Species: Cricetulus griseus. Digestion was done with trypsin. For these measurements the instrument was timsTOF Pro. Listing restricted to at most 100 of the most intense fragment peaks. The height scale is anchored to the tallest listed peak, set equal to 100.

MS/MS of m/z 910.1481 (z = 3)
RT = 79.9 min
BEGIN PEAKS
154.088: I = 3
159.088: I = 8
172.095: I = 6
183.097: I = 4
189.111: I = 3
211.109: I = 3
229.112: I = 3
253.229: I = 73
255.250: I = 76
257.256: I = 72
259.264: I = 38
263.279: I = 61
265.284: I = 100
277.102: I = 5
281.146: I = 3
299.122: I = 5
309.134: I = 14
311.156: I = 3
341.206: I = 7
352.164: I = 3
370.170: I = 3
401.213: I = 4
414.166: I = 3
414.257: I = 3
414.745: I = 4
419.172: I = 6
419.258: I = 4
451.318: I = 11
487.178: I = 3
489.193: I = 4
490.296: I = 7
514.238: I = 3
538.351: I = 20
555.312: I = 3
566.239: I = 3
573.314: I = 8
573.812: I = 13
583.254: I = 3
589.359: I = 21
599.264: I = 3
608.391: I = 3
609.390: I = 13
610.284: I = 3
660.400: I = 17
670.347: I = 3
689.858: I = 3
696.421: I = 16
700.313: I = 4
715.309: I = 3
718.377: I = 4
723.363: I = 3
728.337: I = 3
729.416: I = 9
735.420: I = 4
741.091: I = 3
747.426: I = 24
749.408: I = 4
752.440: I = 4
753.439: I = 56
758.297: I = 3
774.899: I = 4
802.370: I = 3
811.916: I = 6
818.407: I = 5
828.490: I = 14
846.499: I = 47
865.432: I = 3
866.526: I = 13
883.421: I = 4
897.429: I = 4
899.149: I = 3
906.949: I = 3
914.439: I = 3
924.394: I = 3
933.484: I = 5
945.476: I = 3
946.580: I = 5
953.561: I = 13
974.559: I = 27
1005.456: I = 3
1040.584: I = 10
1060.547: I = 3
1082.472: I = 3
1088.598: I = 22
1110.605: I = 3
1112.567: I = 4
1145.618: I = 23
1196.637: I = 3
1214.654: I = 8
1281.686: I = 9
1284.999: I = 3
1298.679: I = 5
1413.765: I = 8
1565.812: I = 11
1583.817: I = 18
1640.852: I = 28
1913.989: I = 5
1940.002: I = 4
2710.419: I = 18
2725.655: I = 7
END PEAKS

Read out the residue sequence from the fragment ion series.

Converting the precursor at m/z 910.1481 (3+) to neutral mass gives 2727.422 Da.

Reading the y ions from the C-terminus, with water plus a proton (19.018) as the start:
y1 451.318: +432.300 = K(+304.21)
y2 538.351: +87.033 = S
y3 609.390: +71.039 = A
y4 696.421: +87.031 = S
y5 753.439: +57.018 = G
y6 866.526: +113.087 = L/I
y7 953.561: +87.035 = S
y8 1040.584: +87.023 = S
y10 1214.654: +174.070 = possibly S + S
y 1583.817: +369.163 = an unassigned stretch
y 1640.852: +57.035 = G
Going from the last y ion to the whole peptide (MH+): 1087.58 = an unassigned stretch

b ladder from the N-terminus, baseline proton = 1.007:
b1 419.258: +418.251 = N with the terminal +304.21
b2 490.296: +71.038 = A
b3 589.359: +99.063 = V
b4 660.400: +71.041 = A
b5 747.426: +87.026 = S
b6 846.499: +99.073 = V
b7 974.559: +128.060 = Q
b8 1088.598: +114.039 = N
b9 1145.618: +57.020 = G

Partial sequence: [TMTpro]-NAVASVQNG{369.163}{174.070}SSLGSASK[TMTpro]. I and L are not distinguished.

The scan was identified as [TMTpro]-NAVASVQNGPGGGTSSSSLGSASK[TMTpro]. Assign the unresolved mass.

PGGGT weighs 369.165, for the gap of 369.163.
SS weighs 174.064, for the gap of 174.070.
The peptide's calculated mass is 2727.428 Da.

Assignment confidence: 0.99
Explained peaks: 451.318 -> y1, 538.351 -> y2, 609.390 -> y3, 696.421 -> y4, 753.439 -> y5, 866.526 -> y6, 953.561 -> y7, 1040.584 -> y8, 1214.654 -> y10, 1583.817 -> y15, 1640.852 -> y16, 419.258 -> b1, 490.296 -> b2, 589.359 -> b3, 660.400 -> b4, 747.426 -> b5, 846.499 -> b6, 974.559 -> b7, 1088.598 -> b8, 1145.618 -> b9, 1413.765 -> b13, 735.420 -> y5-H2O, 1110.605 -> y9-NH3, 555.312 -> y9-H2O^2+, 1196.637 -> y10-H2O, 1298.679 -> y11-NH3, 1565.812 -> y15-H2O, 811.916 -> y16-H2O^2+, 729.416 -> b5-H2O, 828.490 -> b6-H2O, 1281.686 -> b11-H2O, 370.170 -> PGGGT internal